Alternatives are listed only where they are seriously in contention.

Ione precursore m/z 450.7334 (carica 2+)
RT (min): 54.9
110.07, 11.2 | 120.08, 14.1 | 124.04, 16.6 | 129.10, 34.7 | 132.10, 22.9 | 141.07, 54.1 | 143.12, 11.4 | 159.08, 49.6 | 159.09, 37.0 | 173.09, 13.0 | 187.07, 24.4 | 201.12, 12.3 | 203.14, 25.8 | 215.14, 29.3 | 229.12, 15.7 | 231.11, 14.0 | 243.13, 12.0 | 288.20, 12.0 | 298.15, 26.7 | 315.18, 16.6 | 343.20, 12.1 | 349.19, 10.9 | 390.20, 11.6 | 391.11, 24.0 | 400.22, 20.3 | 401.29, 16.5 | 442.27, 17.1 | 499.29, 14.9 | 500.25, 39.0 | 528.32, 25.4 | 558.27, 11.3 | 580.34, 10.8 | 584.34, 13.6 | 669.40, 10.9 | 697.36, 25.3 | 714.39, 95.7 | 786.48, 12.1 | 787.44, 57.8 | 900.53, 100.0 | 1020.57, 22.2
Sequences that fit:
1. GEWKGPQV (prob. 99%)
Modified residues: none | Calculated mass: 899.4501 Da | Precursor error: +2.4 ppm | Cleavages seen: 4 of 7 | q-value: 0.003 | Source protein: Neuroblast differentiation-associated protein AHNAK (AHNAK, Q09666) | Residues: 5595-5602 | Precursor neutral mass: 899.452 Da | Order not shown by the fragments: G1-E2, P6-V8
Interpreted peaks: 714.39 -> y6; 159.08 -> a2; 159.09 -> immonium W; 528.32 -> y5; 697.36 -> y6-NH3; 187.07 -> b2; 400.22 -> y4; 229.12 -> y2-NH3; 343.20 -> y3; 558.27 -> b5; 349.19 -> y6-NH3^2+

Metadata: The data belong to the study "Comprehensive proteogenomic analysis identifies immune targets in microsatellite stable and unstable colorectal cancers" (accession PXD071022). This sample is of Homo sapiens origin. Sample details: material: primary tumor tissue (colon); clinical group: colorectal adenocarcinoma; extract: HLA class I peptides (W6/32 immunoprecipitation). Measurement was carried out with no protease digestion. The instrument used was Orbitrap Ascend.